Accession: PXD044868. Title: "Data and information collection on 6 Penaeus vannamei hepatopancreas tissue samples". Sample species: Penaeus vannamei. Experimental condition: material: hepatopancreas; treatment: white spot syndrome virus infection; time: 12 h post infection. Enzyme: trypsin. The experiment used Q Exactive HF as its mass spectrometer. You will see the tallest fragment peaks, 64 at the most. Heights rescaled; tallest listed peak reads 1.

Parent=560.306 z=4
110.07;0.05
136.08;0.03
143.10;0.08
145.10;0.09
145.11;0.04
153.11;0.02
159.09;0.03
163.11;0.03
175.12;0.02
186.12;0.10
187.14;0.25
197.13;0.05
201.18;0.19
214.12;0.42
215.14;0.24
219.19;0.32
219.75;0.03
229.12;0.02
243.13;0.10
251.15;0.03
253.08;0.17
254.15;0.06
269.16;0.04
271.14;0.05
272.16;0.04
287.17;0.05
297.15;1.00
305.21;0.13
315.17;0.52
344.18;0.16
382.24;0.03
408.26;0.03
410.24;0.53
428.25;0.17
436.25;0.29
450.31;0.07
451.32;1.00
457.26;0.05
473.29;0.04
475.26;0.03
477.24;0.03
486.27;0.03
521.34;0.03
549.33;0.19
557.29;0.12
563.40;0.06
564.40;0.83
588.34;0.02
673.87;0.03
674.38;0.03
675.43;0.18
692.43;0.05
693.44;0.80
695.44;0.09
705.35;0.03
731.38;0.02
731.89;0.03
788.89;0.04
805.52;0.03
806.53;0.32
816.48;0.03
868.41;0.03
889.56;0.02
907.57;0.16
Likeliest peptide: (+304.21)-MILDDGGDATHLMLK(+304.21)
Match probability: 99%
Modified residues: an iTRAQ 8-plex tag on the N-terminus and an iTRAQ 8-plex tag on K15 | Intensity explained: 28% | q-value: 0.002 | Organism: Penaeus vannamei | Precursor neutral mass: 2237.195 Da | Stretches of unproven order: G6-T10, H11-L12
Annotation:
- H immonium, 110.07
- whole tag, 305.21
- a1, 408.26
- b1, 436.25
- y1, 451.32
- y5^2, 473.29
- a2, 521.34
- b2, 549.33
- y2, 564.40
- y10^2, 673.87
- y3, 695.44
- y11^2, 731.38
- y12^2, 788.89